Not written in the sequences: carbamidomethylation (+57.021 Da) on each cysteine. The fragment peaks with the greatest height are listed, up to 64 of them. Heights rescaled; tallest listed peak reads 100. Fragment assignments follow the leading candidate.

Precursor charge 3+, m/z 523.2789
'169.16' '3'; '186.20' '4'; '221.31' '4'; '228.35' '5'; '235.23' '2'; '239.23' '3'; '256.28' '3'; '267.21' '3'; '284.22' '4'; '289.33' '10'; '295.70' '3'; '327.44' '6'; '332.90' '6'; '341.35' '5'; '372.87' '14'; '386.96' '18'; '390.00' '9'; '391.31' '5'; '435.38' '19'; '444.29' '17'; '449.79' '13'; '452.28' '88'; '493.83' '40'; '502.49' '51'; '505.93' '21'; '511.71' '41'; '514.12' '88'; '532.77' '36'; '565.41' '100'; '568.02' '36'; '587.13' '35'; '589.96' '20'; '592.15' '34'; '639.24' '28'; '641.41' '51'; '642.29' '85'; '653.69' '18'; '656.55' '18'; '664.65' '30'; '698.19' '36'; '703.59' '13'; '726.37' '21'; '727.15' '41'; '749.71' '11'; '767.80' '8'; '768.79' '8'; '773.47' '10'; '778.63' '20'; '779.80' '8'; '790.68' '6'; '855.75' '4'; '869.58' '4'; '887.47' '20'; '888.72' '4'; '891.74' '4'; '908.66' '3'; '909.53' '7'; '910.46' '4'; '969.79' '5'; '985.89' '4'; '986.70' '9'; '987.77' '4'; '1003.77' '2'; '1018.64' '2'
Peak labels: y(2) at 289.33 | y(3) at 452.28 | y(4) at 565.41 | y(5) at 664.65 | y(5)++ at 332.90 | y(6) at 778.63 | y(6)++ at 390.00 | y(7) at 891.74 | y(9)++ at 592.15 | y(10)++ at 656.55 | b(6) at 790.68 | b(8) at 1003.77 | b(8)++ at 502.49 | y(3)-NH3 at 435.38 | b(2)-H2O at 239.23 | b(6)-NH3 at 773.47 | b(6)-H2O++ at 386.96 | y(6) iso1 at 779.80
Candidates, best first: {"QQKYEINVLYNR": "99%"}
Precursor error: -0.4 ppm; Share of listed intensity explained: 35%; Precursor neutral mass: 1566.815 Da; Order taken from the database: Y4-E5, N11-R12

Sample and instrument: Enzyme: trypsin. Expect fragment mass errors of up to 0.5 m/z.